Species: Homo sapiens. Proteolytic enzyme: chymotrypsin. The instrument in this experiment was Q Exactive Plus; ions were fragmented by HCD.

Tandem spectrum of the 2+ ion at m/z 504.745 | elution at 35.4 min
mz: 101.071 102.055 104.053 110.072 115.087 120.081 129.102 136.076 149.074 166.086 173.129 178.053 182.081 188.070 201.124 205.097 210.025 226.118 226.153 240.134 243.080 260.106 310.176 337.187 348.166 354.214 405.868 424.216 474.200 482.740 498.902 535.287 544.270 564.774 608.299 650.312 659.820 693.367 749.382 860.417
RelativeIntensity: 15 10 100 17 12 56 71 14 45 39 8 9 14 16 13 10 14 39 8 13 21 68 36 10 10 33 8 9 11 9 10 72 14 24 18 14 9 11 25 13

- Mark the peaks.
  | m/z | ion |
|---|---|
| 182.081 | y1 +Y |
| 310.176 | y2 +K |
| 535.287 | y4 +PQ |
| 650.312 | y5 +D |
| 749.382 | y6 +V |
| 260.106 | b2 +MQ |
| 474.200 | b4 +VD |
| 860.417 | y7-NH3 |
| 243.080 | b2-NH3 |
| 226.118 | int PQ |
| 354.214 | int PQK |
| 101.071 | immonium Q |
| 104.053 | immonium M |
| 136.076 | immonium Y |

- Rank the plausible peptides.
  MQVDPQKY - very high, 99%

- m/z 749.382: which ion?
  m/z 749.382 represents y6, namely the last 6 residues (VDPQKY), charge 1+.

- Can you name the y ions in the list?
  y1, y2, y4, y5 and y6.